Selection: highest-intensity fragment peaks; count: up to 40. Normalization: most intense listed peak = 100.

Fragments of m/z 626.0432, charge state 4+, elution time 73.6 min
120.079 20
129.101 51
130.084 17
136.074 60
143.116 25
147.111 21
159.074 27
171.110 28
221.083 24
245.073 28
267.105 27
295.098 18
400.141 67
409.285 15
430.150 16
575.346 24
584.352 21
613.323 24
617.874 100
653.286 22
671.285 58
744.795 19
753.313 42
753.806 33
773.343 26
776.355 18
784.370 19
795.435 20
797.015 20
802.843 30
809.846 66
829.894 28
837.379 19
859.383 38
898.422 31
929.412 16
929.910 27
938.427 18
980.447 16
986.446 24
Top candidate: LGENEYHLFRDEDVLGTLHED - 90%
PTMs: none
Chemical formula: C109H161N29O39
Error: -2.8 ppm
Matched intensity: 47%
Bond coverage: 7 of 20
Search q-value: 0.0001
Explained peaks: imm F = 120.079 | imm Y = 136.074 | a2 = 143.116 | b2 = 171.110 | y2-H2O = 245.073 | y3 = 400.141 | int GENE = 430.150 | y6-H2O = 653.286 | y6 = 671.285 | y7 = 784.370 | b13 2+ = 809.846 | y14 2+ = 829.894 | b14 2+ = 859.383 | y15 2+ = 898.422 | b8-H2O = 938.427 | y9-H2O = 980.447 | b17-NH3 2+ = 986.446

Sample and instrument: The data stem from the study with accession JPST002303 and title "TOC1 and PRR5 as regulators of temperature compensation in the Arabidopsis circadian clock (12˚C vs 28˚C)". The sample material stems from Arabidopsis thaliana. Digestion of the proteins employed trypsin. Precursors were fragmented using HCD; instrument: Orbitrap Exploris 480.